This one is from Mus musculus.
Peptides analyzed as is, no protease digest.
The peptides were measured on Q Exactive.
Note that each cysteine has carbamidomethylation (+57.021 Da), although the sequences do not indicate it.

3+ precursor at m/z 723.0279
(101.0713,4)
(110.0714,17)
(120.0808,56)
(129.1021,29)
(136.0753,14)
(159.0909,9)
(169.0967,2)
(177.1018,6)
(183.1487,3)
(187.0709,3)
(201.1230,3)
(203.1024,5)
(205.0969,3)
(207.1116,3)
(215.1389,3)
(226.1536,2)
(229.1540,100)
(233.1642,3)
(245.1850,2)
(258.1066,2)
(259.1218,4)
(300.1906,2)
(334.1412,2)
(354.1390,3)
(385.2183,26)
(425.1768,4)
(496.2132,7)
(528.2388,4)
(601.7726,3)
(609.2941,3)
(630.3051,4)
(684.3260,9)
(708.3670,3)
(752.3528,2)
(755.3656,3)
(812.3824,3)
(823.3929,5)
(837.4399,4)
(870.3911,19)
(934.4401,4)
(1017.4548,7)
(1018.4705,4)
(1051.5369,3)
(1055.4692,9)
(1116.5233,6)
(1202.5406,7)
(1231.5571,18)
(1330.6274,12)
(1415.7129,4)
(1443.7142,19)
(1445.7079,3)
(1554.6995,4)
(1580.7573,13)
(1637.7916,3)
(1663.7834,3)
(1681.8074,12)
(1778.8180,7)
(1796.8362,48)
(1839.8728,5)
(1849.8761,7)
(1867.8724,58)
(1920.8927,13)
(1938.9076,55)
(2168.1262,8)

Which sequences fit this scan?
RLDPSDADFVDVIHTDAAPL
Chance of being right: 0.99

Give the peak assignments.
Imm-H = 110.07, Imm-F = 120.08, AP internal = 169.10, DA internal = 187.07, y_2 = 229.15, DAA internal = 258.11, y_3 = 300.19, HTD internal = 354.14, b_3 = 385.22, HTDA internal = 425.18, b_6 = 684.33, b_7 = 755.37, y_8 = 837.44, b_8 = 870.39, b_17++ = 934.44, b_9 = 1017.45, y_10 = 1051.54, b_10 = 1116.52, b_11 = 1231.56, b_12 = 1330.63, a_13 = 1415.71, b_13 = 1443.71, b_14 = 1580.76, b_15-H2O = 1663.78, b_15 = 1681.81, b_16-H2O = 1778.82, b_16 = 1796.84, a_17 = 1839.87, b_17-H2O = 1849.88, b_17 = 1867.87, b_18-H2O = 1920.89, b_18 = 1938.91

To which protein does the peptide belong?
Inactive pancreatic lipase-related protein 1 (Pnliprp1, Q5BKQ4), residues 208 to 227.

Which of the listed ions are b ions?
b3, b6, b7, b8, b9, b10, b11, b12, b13, b14, b15, b16, b17 and b18.

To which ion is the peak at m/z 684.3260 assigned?
m/z 684.3260 is b_6: the first 6 residues (RLDPSD), charge 1+.

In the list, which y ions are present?
y2, y3, y8 and y10.